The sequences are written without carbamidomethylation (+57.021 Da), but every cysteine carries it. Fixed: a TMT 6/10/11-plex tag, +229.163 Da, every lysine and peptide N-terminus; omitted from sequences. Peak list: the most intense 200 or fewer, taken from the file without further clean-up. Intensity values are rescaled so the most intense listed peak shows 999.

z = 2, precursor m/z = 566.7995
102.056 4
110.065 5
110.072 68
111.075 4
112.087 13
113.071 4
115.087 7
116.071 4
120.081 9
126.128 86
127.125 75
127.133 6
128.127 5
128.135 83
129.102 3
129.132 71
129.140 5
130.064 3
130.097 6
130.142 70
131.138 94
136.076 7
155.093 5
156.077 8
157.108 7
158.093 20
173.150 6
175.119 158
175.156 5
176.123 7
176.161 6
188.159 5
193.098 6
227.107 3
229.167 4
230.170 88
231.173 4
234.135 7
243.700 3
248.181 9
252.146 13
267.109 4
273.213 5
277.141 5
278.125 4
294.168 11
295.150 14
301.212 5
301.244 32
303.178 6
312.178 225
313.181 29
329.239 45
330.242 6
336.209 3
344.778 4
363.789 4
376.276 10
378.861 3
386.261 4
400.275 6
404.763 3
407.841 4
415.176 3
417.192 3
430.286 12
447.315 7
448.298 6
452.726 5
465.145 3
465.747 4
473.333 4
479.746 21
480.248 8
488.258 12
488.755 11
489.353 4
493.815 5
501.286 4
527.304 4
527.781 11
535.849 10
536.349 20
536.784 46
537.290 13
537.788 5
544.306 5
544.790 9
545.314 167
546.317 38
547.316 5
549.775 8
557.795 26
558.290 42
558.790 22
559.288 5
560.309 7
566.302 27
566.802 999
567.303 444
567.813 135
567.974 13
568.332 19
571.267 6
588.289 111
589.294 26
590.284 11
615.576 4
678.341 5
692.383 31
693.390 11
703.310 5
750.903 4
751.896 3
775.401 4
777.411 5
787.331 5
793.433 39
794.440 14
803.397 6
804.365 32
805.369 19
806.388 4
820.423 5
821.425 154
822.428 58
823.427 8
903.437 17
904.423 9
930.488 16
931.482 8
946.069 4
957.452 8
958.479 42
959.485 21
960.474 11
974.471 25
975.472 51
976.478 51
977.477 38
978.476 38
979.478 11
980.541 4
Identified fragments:
175.119: y1+
312.178: y2+
588.289: y4+
703.310: y5+
804.365: y6+
329.239: b1+
430.286: b2+
545.314: b3+
692.383: b4+
821.425: b5+
958.479: b6+
479.746: b6++
157.108: y1-H2O+
158.093: y1-NH3+
294.168: y2-H2O+
295.150: y2-NH3+
571.267: y4-NH3+
787.331: y6-NH3+
527.304: b3-H2O+
301.244: a1+
793.433: a5+
930.488: a6+
557.795: parent-H2O++
558.290: parent-NH3++
566.802: parent++
267.109: int(EH)
102.056: imm E
110.072: imm H
112.087: imm R-NH3
120.081: imm F
230.170: intact tag
126.128: reporter
127.125: reporter
127.133: reporter
128.127: reporter
128.135: reporter
129.132: reporter
129.140: reporter
130.142: reporter
131.138: reporter
111.075: imm H isotope
176.123: y1+ isotope
231.173: intact tag isotope
313.181: y2+ isotope
330.242: b1+ isotope
480.248: b6++ isotope
546.317: b3+ isotope
547.316: b3+ 2nd isotope
558.790: parent-NH3++ isotope
559.288: parent-NH3++ 2nd isotope
567.303: parent++ isotope
589.294: y4+ isotope
693.390: b4+ isotope
794.440: a5+ isotope
805.369: y6+ isotope
822.428: b5+ isotope
823.427: b5+ 2nd isotope
959.485: b6+ isotope
Best candidate: VTDFEHR (confidence 0.99)
Molecular formula: C47[13C]4H78N13[15N]O15
Calculated monoisotopic mass: 1131.5876 Da
Bonds covered: 6 of 6
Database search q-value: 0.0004
Protein match: ATP-dependent 6-phosphofructokinase, platelet type (Pfkp, Q9WUA3)
Protein positions: 737-743
Protein's organism: Mus musculus
Stretches of unproven order: none

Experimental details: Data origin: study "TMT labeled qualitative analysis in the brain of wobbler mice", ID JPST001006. Sampled organism(s): Mus musculus. Recorded for this sample: material: brain; tmt mix: wobbler and wild type; fraction: 5. The enzyme used for digestion was trypsin. For these measurements the instrument was Q Exactive.